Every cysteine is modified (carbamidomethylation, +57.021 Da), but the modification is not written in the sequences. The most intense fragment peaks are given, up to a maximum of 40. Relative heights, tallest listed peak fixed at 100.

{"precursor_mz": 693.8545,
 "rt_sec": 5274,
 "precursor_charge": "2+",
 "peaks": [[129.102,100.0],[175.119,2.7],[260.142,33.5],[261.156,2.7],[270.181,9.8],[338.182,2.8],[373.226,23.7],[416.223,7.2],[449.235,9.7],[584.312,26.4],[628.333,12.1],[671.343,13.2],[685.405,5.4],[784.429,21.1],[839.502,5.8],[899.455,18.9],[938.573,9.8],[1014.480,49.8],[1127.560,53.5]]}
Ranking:
1) MKLN(deam)DLSPAPGSR (0.99)
Monoisotopic mass: 1385.6973 Da | Explained intensity: 64% | Bond coverage: 9 of 12 | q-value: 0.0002 | Taxon: Pseudomonas putida | Stretches of unproven order: P8-A9, P10-S12
Marked peaks: 175.119 y1, 260.142 b2, 373.226 b3, 416.223 y4, 584.312 y6, 628.333 y12++, 671.343 y7, 784.429 y8, 899.455 y9, 1014.480 y10, 1127.560 y11

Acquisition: In terms of species, the sample is from Pseudomonas putida KT2440. Recorded for this sample: strain: PaW85 (KT2440 isogenic); material: whole cells; genotype: rluA deletion; medium: M9 glucose + casamino acids; time: mid-log phase. Digestion was done with trypsin. The data come from LTQ Orbitrap XL.